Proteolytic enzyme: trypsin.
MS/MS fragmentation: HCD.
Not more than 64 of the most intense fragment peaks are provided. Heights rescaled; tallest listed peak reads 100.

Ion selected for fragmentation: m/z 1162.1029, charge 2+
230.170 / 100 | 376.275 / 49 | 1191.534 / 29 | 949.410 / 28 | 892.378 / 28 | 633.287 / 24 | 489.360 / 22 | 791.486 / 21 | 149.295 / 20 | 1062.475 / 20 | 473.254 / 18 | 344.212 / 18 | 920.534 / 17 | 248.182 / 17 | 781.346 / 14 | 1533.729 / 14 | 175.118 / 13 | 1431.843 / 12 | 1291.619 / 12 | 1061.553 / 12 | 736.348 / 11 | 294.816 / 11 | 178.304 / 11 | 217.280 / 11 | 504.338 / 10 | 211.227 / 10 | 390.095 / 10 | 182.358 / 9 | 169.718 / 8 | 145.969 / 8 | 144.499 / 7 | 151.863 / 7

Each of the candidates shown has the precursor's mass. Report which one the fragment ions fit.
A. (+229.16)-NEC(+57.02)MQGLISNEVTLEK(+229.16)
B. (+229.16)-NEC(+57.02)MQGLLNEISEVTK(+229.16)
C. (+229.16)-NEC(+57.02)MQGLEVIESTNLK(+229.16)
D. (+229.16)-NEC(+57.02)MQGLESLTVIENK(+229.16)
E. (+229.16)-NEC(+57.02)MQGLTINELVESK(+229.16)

It is C, (+229.16)-NEC(+57.02)MQGLEVIESTNLK(+229.16).

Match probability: 0.99
Explained peaks:
ion	m/z
cleaved tag	230.170
b1	344.212
y1	376.275
b2	473.254
y2	489.360
b3	633.287
y5	791.486
b5	892.378
y6	920.534
b6	949.410
b7	1062.475
b8	1191.534
y11	1431.843